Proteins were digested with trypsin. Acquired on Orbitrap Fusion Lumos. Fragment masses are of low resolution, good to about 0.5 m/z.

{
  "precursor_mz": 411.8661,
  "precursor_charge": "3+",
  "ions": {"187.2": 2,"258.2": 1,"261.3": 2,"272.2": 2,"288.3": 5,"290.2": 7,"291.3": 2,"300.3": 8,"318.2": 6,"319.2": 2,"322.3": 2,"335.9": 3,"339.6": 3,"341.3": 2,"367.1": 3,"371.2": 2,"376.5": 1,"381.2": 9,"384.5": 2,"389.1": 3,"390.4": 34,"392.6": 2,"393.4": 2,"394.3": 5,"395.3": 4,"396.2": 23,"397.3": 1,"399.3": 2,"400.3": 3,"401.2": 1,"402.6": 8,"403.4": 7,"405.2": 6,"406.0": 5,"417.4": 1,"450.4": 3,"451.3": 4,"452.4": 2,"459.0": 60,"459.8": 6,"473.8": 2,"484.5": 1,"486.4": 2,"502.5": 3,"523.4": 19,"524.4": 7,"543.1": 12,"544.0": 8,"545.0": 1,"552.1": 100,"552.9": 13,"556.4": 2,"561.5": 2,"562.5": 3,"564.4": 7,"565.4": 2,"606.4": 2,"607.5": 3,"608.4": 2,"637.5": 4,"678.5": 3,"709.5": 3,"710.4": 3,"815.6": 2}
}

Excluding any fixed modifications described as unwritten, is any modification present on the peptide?
No.

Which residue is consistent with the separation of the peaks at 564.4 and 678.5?
The residue matching the gap of 114.1 is asparagine (N), residue mass 114.0.

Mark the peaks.
y2+ 288.3, a2+ 290.2, b2+ 318.2, b5++ 335.9, y7++ 459.0, b7++ 473.8, y8-H2O++ 543.1, y8++ 552.1, y4+ 564.4, y4+ iso1 565.4, y5+ 678.5

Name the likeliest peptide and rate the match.
1. MWTHNFELR (99%)